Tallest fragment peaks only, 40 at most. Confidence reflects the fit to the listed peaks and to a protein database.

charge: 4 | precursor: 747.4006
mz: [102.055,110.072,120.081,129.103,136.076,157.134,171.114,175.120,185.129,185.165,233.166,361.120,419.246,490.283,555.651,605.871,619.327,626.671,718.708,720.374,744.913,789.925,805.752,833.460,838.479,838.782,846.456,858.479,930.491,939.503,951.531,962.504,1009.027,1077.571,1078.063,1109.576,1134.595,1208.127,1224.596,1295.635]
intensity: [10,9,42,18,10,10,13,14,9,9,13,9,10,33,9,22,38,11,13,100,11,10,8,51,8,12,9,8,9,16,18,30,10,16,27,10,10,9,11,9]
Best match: TPGNIQAIRPMKDGVIADFEITEAMLR (90%)
Modifications: none
Chemical formula: C130H216N36O40S2
Calculated mass: 2985.5416 Da
Backbone bonds with an ion: 11 of 26
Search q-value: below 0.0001
Protein match: Cell shape-determining protein MreB (mreB-1, Q72DZ0)
Observed mass: 2985.573 Da
Order not shown by the fragments: T1-V15, M25-L26
Peaks accounted for:
| m/z | ion |
|---|---|
| 102.06 | Imm-E |
| 120.08 | Imm-F |
| 157.13 | int. AI-CO |
| 171.11 | a2 |
| 175.12 | y1 |
| 185.13 | int. AI |
| 419.25 | y3 |
| 490.28 | y4 |
| 619.33 | y5 |
| 626.67 | b18 3+ |
| 718.71 | b20 3+ |
| 720.37 | y6 |
| 789.93 | b15 2+ |
| 833.46 | y7 |
| 930.49 | b18-H2O 2+ |
| 939.50 | b18 2+ |
| 962.50 | y8 |
| 1109.58 | y9 |
| 1224.60 | y10 |
| 1295.64 | y11 |

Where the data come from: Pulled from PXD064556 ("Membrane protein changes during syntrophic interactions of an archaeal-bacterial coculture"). Organisms in this study: Nitratidesulfovibrio vulgaris str. Hildenborough and Methanococcus maripaludis S2. The sample: material: whole cells; medium: CCMA medium, anaerobic, 37 °C; time: stationary phase. The proteins underwent trypsin digestion. MS2 spectra: HCD, acquired on Orbitrap Exploris 480.